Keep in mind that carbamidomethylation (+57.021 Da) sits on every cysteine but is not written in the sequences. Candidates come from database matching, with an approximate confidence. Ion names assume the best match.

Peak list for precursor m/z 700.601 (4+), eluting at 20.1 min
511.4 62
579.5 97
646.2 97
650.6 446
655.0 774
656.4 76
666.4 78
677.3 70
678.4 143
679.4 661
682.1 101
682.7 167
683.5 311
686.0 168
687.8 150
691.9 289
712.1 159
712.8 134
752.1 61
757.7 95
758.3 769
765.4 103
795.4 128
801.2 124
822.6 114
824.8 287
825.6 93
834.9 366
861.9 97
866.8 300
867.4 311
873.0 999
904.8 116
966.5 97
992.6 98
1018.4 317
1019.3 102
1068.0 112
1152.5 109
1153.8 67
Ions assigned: 579.5: y4; 966.5: y8; 712.1: y13^2; 824.8: y15^2; 904.8: y16^2; 1018.4: y19^2; 679.4: y19^3; 1068.0: y20^2; 834.9: y23^3; 666.4: b6; 765.4: b7; 992.6: b10; 1152.5: b11; 757.7: b15-H2O^2; 801.2: b16-H2O^2 or y22^3; 822.6: y6 or b8
Best match: AINTEHVGGLCPKPGSSQGSNEYLKR (secure)
Calculated monoisotopic mass: 2798.3770 Da
Share of listed intensity explained: 33%
Protein's organism: Saccharomyces cerevisiae
Order not fixed by the main ion series: A1-N3, T4-H6, G8-L10, P12-K13, P14-Q18, G19-E22, Y23-R26

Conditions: Sample origin: Saccharomyces cerevisiae. The study looks for older proteins that are asymmetrically kept by budding yeast mother cells during division. Cells were synchronized in G1 with alpha-factor mating pheromone, then grown through one cycle while newly made proteins were labelled with a stable isotope amino acid. Mother and daughter cells were then separated and analysed in three datasets, each split into fractions. Conditions of this sample: material: daughter cells; treatment: alpha-factor synchronization; time: one cell cycle after G1 release; fraction: fraction 23. Proteolysis was carried out with trypsin. Acquisition instrument: LTQ Orbitrap. Fragments were measured at unit resolution, so match them within 0.5 m/z.